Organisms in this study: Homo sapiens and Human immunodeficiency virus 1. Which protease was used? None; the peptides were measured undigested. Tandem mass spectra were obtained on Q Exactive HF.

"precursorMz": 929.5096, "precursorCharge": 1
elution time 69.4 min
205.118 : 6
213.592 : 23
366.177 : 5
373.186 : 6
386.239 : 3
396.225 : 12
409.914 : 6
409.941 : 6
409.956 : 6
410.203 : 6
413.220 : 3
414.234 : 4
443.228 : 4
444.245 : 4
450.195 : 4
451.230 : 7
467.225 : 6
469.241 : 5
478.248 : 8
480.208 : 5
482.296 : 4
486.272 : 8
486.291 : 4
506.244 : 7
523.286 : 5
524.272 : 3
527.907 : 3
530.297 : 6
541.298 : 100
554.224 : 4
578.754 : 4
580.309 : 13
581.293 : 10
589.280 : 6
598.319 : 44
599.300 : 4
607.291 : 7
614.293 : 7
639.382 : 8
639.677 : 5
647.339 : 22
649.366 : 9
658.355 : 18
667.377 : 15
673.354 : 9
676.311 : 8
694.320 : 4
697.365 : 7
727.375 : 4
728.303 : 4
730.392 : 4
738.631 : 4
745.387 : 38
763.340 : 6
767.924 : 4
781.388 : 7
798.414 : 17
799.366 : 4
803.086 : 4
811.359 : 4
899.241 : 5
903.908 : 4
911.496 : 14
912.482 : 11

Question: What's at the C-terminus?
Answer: The residue is leucine or isoleucine (L/I).

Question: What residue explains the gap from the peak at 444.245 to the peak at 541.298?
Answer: The step is 97.053; proline (P) has residue mass 97.053 and matches it.

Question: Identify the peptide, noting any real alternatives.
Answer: AIFGPPNTL (prob. 99%)

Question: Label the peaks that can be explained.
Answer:
* 444.245 = y(4)
* 541.298 = y(5)
* 598.319 = y(6)
* 745.387 = y(7)
* 486.272 = b(5)
* 697.365 = b(7)
* 798.414 = b(8)
* 523.286 = y(5)-H2O
* 524.272 = y(5)-NH3
* 580.309 = y(6)-H2O
* 581.293 = y(6)-NH3
* 727.375 = y(7)-H2O
* 781.388 = b(8)-NH3
* 911.496 = p-H2O
* 912.482 = p-NH3
* 366.177 = int(GPPN)
* 410.203 = int(PPNT)

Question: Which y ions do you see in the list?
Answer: y4, y5, y6 and y7.